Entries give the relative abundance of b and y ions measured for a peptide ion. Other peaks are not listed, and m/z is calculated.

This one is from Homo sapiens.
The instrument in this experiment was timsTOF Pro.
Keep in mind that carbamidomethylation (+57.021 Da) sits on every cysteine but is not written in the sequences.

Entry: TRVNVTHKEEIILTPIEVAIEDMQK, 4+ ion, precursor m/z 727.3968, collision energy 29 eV
1072.607;683 = b19^2
1065.580;230 = b9
1062.514;286 = y9
987.555;746 = b17^2
933.471;286 = y8
923.033;532 = b16^2
834.403;714 = y7
817.965;603 = b14^2
800.437;1000 = y14^2
767.441;532 = b13^2
763.365;357 = y6
710.899;643 = b12^2
654.357;611 = b11^2
650.281;825 = y5
636.829;611 = y11^2
570.336;508 = b5
468.772;619 = b8^2
467.239;913 = y8^2
406.212;492 = y3

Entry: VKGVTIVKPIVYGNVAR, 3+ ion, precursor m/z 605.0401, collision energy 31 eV
1134.761;161 = b11
1116.652;284 = y10
1035.693;148 = b10
988.557;278 = y9
891.505;321 = y8
857.522;309 = y16^2
825.556;525 = b8
793.475;475 = y15^2
778.421;358 = y7
764.964;420 = y14^2
715.430;586 = y13^2
697.461;463 = b7
679.352;1000 = y6
608.364;488 = y11^2
598.392;358 = b6
567.884;543 = b11^2
558.830;864 = y10^2
516.289;667 = y5
494.782;858 = y9^2
485.308;512 = b5
384.261;685 = b4
345.224;383 = y3
285.192;463 = b3

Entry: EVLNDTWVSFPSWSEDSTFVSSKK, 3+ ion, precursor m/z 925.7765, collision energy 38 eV
1487.701;238 = y13
1400.669;503 = y12
1274.106;916 = y22^2
1217.563;455 = y21^2
1214.590;280 = y11
1191.568;63 = b10
1160.542;245 = y20^2
1127.558;189 = y10
1103.029;650 = y19^2
1052.505;587 = y18^2
998.515;189 = y9
959.465;573 = y17^2
957.468;692 = b8
909.931;665 = y16^2
883.488;322 = y8
796.456;441 = y7
792.881;783 = y14^2
700.838;140 = y12^2
695.409;510 = y6
672.320;581 = b6
607.799;266 = y11^2
571.272;224 = b5
564.283;930 = y10^2
548.340;70 = y5
456.245;378 = b4
449.272;1000 = y4
342.202;552 = b3
229.118;224 = b2

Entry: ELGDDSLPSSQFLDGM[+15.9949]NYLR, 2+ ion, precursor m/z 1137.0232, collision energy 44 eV
1543.721;562 = y13
1144.546;895 = y9
1129.501;590 = b11
1001.442;362 = b10
997.477;1000 = y8
914.410;581 = b9
884.393;333 = y7
769.366;895 = y6
730.325;638 = b7
712.345;95 = y5
617.241;686 = b6
565.309;676 = y4
451.266;667 = y3
415.182;362 = b4
243.134;752 = b2

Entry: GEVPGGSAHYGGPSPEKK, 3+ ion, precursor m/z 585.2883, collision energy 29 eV
1371.665;342 = y14
1257.622;192 = y12
799.431;325 = y8
784.397;392 = y16^2
742.409;575 = y7
734.863;775 = y15^2
686.336;750 = y14^2
685.388;158 = y6
588.335;608 = y5
585.799;1000 = y11^2
584.267;650 = b7
501.303;733 = y4
497.235;817 = b6
286.140;875 = b3